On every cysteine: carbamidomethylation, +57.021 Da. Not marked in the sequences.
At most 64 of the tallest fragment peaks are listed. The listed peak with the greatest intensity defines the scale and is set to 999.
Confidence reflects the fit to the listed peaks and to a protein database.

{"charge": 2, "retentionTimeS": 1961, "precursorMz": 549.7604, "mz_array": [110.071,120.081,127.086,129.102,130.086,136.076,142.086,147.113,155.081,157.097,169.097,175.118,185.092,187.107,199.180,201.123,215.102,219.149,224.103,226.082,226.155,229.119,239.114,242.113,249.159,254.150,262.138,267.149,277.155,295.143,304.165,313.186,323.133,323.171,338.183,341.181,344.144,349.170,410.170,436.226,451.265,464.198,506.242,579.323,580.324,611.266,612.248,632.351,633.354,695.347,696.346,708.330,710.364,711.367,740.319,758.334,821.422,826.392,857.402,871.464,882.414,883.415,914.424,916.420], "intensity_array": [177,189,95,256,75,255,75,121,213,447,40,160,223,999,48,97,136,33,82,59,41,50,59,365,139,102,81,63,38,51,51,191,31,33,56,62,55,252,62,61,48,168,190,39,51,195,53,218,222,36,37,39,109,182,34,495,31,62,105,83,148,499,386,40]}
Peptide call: SPGVFFDSDK - 99%
Chemical formula: C50H71N11O17; Bond coverage: 9 of 9; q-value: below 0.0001; Measured neutral mass: 1097.506 Da
Fragment annotation:
y1 147.113
y2 262.138
y3 349.170
y4 464.198
y5 611.266
y6 758.334
y7 857.402
y8 914.424
y9^2 506.242
b2 185.092
b3 242.113
b4 341.181
y1-18 129.102
y1-17 130.086
y6-18 740.319
b3-18 224.103
b4-18 323.171
a2 157.097
a4 313.186
int. PGV 254.150
int. GVF 304.165
int. FFD 410.170
Imm-F 120.081

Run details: Enzyme used for proteolysis: trypsin. Mass spectrometer: Q Exactive. Fragmentation method: HCD.